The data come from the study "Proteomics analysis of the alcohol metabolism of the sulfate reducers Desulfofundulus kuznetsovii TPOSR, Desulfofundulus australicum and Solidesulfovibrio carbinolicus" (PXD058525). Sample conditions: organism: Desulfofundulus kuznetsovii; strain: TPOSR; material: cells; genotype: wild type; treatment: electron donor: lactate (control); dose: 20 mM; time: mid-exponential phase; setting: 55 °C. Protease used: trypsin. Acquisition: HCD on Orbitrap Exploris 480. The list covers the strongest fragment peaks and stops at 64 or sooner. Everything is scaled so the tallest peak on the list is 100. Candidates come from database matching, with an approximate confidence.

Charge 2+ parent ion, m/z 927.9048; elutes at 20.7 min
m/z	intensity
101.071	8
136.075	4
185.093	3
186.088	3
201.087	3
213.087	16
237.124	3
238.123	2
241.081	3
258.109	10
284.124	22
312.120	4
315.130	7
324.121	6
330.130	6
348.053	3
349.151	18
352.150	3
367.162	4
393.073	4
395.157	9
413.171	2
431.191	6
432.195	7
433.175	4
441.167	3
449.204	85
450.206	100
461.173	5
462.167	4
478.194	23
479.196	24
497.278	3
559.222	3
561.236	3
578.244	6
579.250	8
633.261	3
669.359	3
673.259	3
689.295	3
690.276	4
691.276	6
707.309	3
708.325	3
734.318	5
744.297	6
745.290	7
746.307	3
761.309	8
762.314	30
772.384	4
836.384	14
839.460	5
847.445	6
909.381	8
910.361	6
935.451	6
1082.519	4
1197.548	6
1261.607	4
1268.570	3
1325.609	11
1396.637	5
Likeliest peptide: EAEEAGADFVGAEDM(ox)VAK
Chance of being right: 0.90
Mods: oxidation on M15
Calculated mass: 1853.7989 Da
Precursor error: -2.1 ppm
Matched intensity: 12%
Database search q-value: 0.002
Order not shown by the fragments: E1-A2, G6-A7, G11-A12, E13-K18
Interpreted peaks: 201.09 -> b2; 312.12 -> b3-H2O; 330.13 -> b3; 441.17 -> b4-H2O; 708.33 -> y6; 772.38 -> y8-CH4SO; 836.38 -> y8; 935.45 -> y9; 1082.52 -> y10; 1197.55 -> y11; 1261.61 -> y13-CH4SO; 1325.61 -> y13; 1396.64 -> y14